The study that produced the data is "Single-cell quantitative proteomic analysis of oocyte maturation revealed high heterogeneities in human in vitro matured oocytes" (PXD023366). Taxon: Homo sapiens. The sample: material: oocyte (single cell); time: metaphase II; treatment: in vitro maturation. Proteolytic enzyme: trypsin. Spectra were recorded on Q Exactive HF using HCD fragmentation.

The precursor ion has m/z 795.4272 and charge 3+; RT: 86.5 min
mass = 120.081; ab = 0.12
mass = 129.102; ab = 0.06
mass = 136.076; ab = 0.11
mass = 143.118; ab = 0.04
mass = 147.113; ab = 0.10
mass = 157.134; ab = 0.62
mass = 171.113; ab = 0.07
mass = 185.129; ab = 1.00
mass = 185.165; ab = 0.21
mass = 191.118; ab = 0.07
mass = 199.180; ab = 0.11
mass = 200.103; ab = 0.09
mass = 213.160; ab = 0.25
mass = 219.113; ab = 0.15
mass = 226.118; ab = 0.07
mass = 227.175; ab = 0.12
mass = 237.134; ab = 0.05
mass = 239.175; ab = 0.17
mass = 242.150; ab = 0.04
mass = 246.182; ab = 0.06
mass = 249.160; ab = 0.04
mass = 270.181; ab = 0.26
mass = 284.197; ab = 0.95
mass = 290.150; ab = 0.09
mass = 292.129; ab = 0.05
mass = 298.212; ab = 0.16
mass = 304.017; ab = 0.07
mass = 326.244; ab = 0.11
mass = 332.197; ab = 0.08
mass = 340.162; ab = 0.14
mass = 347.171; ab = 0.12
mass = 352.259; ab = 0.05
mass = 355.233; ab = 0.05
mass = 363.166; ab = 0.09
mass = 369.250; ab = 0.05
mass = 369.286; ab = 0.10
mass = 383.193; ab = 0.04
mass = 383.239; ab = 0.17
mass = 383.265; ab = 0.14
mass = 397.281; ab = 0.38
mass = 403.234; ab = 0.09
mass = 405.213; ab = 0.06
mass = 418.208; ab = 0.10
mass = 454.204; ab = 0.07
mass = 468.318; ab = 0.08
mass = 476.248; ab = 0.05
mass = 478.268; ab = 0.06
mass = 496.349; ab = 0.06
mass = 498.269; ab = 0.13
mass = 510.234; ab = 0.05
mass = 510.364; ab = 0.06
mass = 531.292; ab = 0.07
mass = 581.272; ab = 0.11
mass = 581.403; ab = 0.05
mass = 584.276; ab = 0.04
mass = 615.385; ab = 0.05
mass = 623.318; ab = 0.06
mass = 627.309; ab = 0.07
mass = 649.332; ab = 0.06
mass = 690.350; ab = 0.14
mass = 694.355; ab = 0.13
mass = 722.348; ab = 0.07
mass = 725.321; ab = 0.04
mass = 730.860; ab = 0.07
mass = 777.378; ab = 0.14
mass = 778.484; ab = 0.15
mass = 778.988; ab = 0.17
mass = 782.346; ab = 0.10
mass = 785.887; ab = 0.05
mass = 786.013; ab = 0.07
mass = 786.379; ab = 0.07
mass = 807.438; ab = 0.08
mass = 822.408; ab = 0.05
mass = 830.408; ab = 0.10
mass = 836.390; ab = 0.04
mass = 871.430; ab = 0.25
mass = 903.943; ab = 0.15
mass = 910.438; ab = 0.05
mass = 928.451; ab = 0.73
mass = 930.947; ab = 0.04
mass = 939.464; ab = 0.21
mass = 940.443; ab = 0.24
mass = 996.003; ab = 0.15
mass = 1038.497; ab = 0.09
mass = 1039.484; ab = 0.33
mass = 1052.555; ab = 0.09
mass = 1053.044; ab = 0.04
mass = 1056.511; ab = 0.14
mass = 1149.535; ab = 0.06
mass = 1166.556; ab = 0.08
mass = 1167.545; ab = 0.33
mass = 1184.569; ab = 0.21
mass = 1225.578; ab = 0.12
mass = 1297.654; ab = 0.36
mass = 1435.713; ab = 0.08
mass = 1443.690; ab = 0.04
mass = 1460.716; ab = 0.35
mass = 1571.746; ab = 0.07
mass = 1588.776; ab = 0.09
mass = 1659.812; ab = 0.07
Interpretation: GLVLINPQNPLGDIYSPDSLMK
How sure: 0.90
Next best: n/a
Mods: none; Mass error: +5.9 ppm; Share of listed intensity explained: 13%; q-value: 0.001; Organism: Homo sapiens; Observed mass: 2383.260 Da; Residues whose order the peaks leave open: G1-L2, N6-N9, P10-L11, G12-I14, P17-D18, S19-M21
Marked peaks: 129.102 (y1-18), 136.076 (Y immonium), 143.118 (a2), 147.113 (y1), 171.113 (b2), 270.181 (b3), 383.265 (b4), 478.268 (y4), 496.349 (b5), 690.350 (y6), 777.378 (y7), 830.408 (y15-18(2+)), 940.443 (y8), 1225.578 (y11), 1435.713 (y13), 1659.812 (y15-18)